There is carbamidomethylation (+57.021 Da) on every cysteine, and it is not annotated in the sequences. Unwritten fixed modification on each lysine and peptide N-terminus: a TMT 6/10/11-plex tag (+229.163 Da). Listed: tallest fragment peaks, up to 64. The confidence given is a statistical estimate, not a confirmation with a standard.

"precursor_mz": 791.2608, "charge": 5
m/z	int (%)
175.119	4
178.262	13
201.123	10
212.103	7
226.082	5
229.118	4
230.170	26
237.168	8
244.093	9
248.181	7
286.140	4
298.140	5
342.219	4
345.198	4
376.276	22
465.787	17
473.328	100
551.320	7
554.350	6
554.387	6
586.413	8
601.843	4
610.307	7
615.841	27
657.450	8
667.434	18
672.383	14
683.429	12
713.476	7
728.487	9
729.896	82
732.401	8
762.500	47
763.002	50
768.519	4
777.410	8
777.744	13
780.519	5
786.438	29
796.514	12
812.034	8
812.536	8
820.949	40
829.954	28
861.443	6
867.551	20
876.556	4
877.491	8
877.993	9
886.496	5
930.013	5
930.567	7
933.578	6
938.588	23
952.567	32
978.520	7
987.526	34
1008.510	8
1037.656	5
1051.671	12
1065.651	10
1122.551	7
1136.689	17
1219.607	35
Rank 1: DKLDGNELDLSLSDLNEVPVKELAALPK
Confidence: firm
Chemical formula: C165[13C]16H303N37[15N]4O55
Calculated mass: 3951.2591 Da
Mass error: +2.1 ppm
Intensity explained: 72%
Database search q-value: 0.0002
Protein: Leucine-rich repeat-containing protein 59 (Lrrc59, A0A3L7HDV9)
Position in protein: 13-40
Protein's organism: Cricetulus griseus
Stretches of unproven order: K2-D4, G5-N6, P19-L23
Ions assigned:
201.123  int(LS)
226.082  int(NE-18)
229.118  int(LD)
230.170  whole tag
237.168  y2^2
244.093  int(NE)
286.140  int(LDG)
345.198  b1
376.276  y1
465.787  b4^2
473.328  y2
551.320  b6^2
554.387  int(PVK)
586.413  y3
615.841  b7^2
657.450  y4
672.383  b8^2
683.429  int(PVKE)
728.487  y5
729.896  b9^2
762.500  y10^2
763.002  y10^2 iso1
786.438  b10^2
796.514  int(PVKEL)
812.034  y11^2
812.536  y11^2 iso1
820.949  b11-18^2
829.954  b11^2
867.551  y12-18^2
876.556  y12^2
877.491  b12-18^2
877.993  b12-18^2 iso1
886.496  b12^2
930.013  b13^2
930.567  b4
933.578  y13^2
978.520  b14-18^2
987.526  b14^2

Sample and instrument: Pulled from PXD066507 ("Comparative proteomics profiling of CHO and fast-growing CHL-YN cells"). The sample under study is from Cricetulus griseus. RIPA lysis, DTT/iodoacetamide, SP3 cleanup, on-bead trypsin digestion, TMT10plex labelling, pooling, basic reversed-phase fractionation into 24 fractions; nanoLC C18 90 min gradient, Orbitrap Fusion Lumos, data-dependent top-15 HCD MS2. The sample: tmt channels: CHO-K1-IgG cells, CHL-YN-IgG cells, lung tissue (triplicates); fraction: 12. Proteins were proteolysed with trypsin. The mass spectrometer used was Orbitrap Fusion Lumos, with HCD as the fragmentation method.